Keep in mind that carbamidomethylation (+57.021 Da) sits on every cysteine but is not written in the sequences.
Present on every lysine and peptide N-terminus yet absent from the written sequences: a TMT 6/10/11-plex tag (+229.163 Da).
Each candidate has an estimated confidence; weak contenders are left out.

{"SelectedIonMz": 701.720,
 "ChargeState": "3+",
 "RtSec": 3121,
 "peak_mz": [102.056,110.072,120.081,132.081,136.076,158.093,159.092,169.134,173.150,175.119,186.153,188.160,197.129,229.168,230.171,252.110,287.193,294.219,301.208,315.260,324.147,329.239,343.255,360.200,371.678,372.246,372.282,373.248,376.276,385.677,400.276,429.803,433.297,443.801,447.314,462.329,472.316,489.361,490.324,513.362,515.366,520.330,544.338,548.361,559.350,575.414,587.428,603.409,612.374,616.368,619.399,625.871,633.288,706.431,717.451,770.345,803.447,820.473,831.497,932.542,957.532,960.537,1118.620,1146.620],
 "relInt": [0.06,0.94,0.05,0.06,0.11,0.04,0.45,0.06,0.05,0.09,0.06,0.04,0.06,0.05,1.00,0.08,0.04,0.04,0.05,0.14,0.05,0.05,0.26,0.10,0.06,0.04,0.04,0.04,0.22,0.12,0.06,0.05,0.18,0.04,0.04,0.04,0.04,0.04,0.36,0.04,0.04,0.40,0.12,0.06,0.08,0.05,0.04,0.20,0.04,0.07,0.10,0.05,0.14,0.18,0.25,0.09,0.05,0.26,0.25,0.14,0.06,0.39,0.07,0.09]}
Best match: IFINNEWHNSVSGK
Reliability: 99%
Other contenders: none
Modifications: only the fixed ones | Molecular formula: C90[13C]8H149N23[15N]2O26 | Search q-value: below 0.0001 | Measured neutral mass: 2102.138 Da
Fragment annotation:
y1 376.276
y2 433.297
y3 520.330
y4 619.399
y5 706.431
y6 820.473
y7 957.532
b1 343.255
b2 490.324
b3 603.409
b4 717.451
b5 831.497
b6 960.537
b7 1146.620
y6-NH3 803.447
b2-H2O 472.316
a1 315.260
a2 462.329
a3 575.414
a6 932.542
a7 1118.620
int HN 252.110
int WH 324.147
imm. E 102.056
imm. H 110.072
imm. F 120.081
imm. W 159.092
intact tag 230.171

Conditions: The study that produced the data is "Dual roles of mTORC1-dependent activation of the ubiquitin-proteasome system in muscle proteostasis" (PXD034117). Sample origin: Mus musculus. The proteins underwent trypsin digestion. These spectra were measured on Q Exactive HF.